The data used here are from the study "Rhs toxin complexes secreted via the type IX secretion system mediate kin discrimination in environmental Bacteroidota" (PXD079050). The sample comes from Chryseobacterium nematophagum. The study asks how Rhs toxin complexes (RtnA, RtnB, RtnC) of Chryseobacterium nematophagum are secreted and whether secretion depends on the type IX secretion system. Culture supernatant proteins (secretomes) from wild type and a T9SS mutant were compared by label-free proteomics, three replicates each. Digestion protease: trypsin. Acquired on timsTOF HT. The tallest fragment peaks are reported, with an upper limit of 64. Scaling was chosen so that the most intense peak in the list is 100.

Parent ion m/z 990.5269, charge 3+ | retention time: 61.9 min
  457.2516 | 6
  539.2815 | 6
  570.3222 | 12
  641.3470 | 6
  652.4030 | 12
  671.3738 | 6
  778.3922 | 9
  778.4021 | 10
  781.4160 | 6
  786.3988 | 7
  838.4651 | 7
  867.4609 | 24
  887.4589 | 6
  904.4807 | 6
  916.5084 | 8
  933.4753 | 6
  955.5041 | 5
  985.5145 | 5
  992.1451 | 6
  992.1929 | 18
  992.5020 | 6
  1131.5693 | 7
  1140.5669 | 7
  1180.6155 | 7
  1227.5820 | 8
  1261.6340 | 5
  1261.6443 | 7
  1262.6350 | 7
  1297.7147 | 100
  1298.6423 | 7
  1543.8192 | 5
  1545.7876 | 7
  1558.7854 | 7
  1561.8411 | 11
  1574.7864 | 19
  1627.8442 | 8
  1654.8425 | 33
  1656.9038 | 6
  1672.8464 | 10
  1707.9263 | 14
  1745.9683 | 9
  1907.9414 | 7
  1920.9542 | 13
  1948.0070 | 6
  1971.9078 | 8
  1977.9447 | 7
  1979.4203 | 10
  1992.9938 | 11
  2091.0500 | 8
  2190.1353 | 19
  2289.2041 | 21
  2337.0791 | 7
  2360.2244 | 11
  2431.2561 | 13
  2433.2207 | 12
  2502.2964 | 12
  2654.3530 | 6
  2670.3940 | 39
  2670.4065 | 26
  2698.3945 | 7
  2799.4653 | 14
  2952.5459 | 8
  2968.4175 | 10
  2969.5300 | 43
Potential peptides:
* SAIAGGITSFIDQPNTVPNAVTQELLANK [0.60]
Fragment annotation:
- 916.5084: y8
- 1297.7147: y12
- 2698.3945: y26
- 570.3222: b7
- 671.3738: b8
- 1261.6443: b13
- 1672.8464: b17
- 887.4589: b10-H2O
- 1654.8425: b17-H2O
Likely also present: LGSPLAIGIGDKEYFIASDASPFVEFTK/3 at m/z 991.52, with b7 652.4030, y7 867.4609, y11 1227.5820, y14 1558.7854, b19 1948.0070